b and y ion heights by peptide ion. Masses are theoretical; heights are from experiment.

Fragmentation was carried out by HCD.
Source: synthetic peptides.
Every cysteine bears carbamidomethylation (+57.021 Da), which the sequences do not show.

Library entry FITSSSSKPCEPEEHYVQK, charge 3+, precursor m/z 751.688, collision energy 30
(147.113,0.05) y1;
(261.160,0.44) b2;
(275.171,0.09) y2;
(362.207,0.07) b3;
(374.240,0.07) y3;
(515.254,0.09) y8²⁺;
(537.303,0.07) y4;
(674.362,0.05) y5;
(708.317,0.10) y11²⁺;
(772.364,0.05) y12²⁺;
(803.405,0.04) y6;
(815.880,0.06) y13²⁺;
(859.396,0.11) y14²⁺;
(902.912,0.17) y15²⁺;
(946.428,0.36) y16²⁺;
(996.952,1.00) y17²⁺;
(1029.500,0.18) y8;
(1053.494,0.06) y18²⁺;
(1053.975,0.05) b18²⁺;
(1158.543,0.03) y9;
(1318.573,0.03) y10;
(1415.626,0.36) y11

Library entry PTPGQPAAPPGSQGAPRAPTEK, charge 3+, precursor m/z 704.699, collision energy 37
(147.113,0.05) y1;
(199.108,0.09) b2;
(296.160,0.01) b3;
(377.203,0.01) y3;
(474.256,0.03) y4;
(481.241,0.06) b5;
(545.293,0.03) y5;
(571.302,0.01) y11²⁺;
(578.293,0.01) b6;
(599.812,0.02) y12²⁺;
(648.339,0.23) y13²⁺;
(649.330,0.06) b7;
(696.865,1.00) y14²⁺;
(720.367,0.05) b8;
(732.384,0.08) y15²⁺;
(767.902,0.02) y16²⁺;
(798.447,0.12) y7;
(816.429,0.09) y17²⁺;
(817.420,0.04) b9;
(869.484,0.03) y8;
(926.505,0.10) y9;
(1054.564,0.04) y10;
(1141.596,0.02) y11;
(1198.617,0.05) y12;
(1295.670,0.17) y13;
(1392.723,0.14) y14;
(1463.760,0.02) y15

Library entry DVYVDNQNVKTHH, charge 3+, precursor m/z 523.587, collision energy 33
(156.077,1.00) y1;
(215.103,0.50) b2;
(293.136,0.09) y2;
(311.177,0.01) y5²⁺;
(368.198,0.01) y6²⁺;
(378.166,0.21) b3;
(394.183,0.15) y3;
(432.228,0.04) y7²⁺;
(477.234,0.01) b4;
(489.249,0.29) y8²⁺;
(522.278,0.18) y4;
(546.763,0.88) y9²⁺;
(588.288,0.04) b10²⁺;
(592.261,0.01) b5;
(596.297,0.56) y10²⁺;
(621.347,0.06) y5;
(677.829,0.67) y11²⁺;
(735.390,0.10) y6;
(863.448,0.03) y7;
(977.491,0.03) y8;
(1092.518,0.09) y9

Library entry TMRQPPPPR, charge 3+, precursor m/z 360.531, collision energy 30
(175.119,0.54) y1;
(185.116,0.01) y3²⁺;
(233.095,0.05) b2;
(233.642,0.11) y4²⁺;
(259.131,0.17) b4²⁺;
(272.172,0.43) y2;
(282.169,0.08) y5²⁺;
(307.658,0.17) b5²⁺;
(356.184,0.05) b6²⁺;
(369.224,1.00) y3;
(389.197,0.37) b3;
(424.248,0.20) y7²⁺;
(466.277,0.83) y4;
(489.769,0.25) y8²⁺;
(517.255,0.91) b4;
(563.330,0.15) y5;
(614.308,0.04) b5;
(691.389,0.03) y6

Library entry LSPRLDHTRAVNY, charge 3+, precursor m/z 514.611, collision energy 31
(182.081,0.33) y1;
(201.123,0.17) b2;
(296.124,0.05) y2;
(410.227,0.06) b7²⁺;
(430.722,0.04) y7²⁺;
(460.751,0.01) b8²⁺;
(538.802,0.05) b9²⁺;
(574.320,0.07) b10²⁺;
(622.331,0.04) y5;
(622.828,0.01) y10²⁺;
(623.854,0.20) b11²⁺;
(671.355,1.00) y11²⁺;
(680.876,0.83) b12²⁺;
(682.388,0.27) b6;
(714.871,0.54) y12²⁺;
(723.378,0.09) y6;
(819.447,0.01) b7;
(860.437,0.05) y7;
(1088.548,0.01) y9

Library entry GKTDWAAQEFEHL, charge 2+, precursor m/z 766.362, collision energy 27
(186.124,0.92) b2;
(269.161,0.99) y2;
(287.171,0.17) b3;
(398.203,0.18) y3;
(402.198,0.69) b4;
(545.272,0.24) y4;
(588.278,0.32) b5;
(659.315,0.32) b6;
(674.314,0.31) y5;
(700.815,0.72) b12²⁺;
(730.352,0.22) b7;
(737.852,0.13) y12²⁺;
(802.373,0.31) y6;
(858.410,0.14) b8;
(873.410,0.79) y7;
(944.447,1.00) y8;
(987.453,0.12) b9;
(1130.526,0.64) y9;
(1134.521,0.13) b10;
(1245.553,0.52) y10;
(1263.564,0.42) b11;
(1346.601,0.78) y11